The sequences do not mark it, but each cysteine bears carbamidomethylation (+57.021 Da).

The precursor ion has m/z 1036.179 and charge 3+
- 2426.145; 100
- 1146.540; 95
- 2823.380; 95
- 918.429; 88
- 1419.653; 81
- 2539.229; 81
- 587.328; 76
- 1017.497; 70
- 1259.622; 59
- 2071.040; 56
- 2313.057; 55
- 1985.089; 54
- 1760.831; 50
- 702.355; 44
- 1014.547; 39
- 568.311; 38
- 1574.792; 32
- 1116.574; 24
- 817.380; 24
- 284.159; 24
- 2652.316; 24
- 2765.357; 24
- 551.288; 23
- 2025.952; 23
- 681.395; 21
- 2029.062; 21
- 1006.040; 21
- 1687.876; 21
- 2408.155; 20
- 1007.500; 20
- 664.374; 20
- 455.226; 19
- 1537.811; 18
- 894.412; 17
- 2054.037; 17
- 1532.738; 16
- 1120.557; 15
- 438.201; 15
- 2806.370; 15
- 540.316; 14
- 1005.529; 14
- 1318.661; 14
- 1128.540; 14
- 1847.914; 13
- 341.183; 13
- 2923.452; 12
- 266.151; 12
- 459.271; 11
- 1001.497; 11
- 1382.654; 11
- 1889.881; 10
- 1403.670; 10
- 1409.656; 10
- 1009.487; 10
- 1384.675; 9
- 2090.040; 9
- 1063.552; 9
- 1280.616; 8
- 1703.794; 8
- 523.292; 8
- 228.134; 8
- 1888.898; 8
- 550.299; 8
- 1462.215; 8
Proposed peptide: SPVGNLILSAEHQGGNICIEVTDDGAGLNR
Est. probability: 99%
Mods: only the fixed ones
Molecular formula: C129H212N40O47S
Monoisotopic mass: 3105.5149 Da
Backbone bonds with an ion: 20 of 29
Peaks accounted for:
ion	m/z
internal NL	228.134
b3-18	266.151
b3	284.159
b4	341.183
b5-17	438.201
b5	455.226
y4	459.271
a6	540.316
b6-18	550.299
b6-17	551.288
b6	568.311
y6	587.328
b7-17	664.374
b7	681.395
y7	702.355
y8	817.380
y9	918.429
y10	1017.497
y11-18	1128.540
y11	1146.540
y12	1259.622
b25-17^2+	1280.616
y27-17^2+	1403.670
y13	1419.653
y14	1532.738
b16	1574.792
b17	1687.876
y16	1703.794
y17	1760.831
b18	1847.914
y18	1888.898
y19	2025.952
b20	2090.040
y22	2313.057
y23-18	2408.155
y23	2426.145
y24	2539.229
y25	2652.316
y27-17	2806.370
y27	2823.380

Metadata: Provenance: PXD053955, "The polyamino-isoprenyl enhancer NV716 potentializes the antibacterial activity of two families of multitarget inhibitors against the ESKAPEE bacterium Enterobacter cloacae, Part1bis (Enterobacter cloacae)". The sample was prepared from Enterobacter cloacae. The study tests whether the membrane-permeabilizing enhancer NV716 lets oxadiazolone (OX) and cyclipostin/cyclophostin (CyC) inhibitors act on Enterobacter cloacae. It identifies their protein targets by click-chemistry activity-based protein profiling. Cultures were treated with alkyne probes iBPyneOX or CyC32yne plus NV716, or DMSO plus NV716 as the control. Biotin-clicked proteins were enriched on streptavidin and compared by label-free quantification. The sample: strain: ATCC 23355; material: cell lysate; extract: streptavidin enrichment of click-labelled proteins. Proteins were digested with trypsin. For these measurements the instrument was Q Exactive Plus. Fragment peaks have been charge-reduced to 1+ wherever their charge could be determined.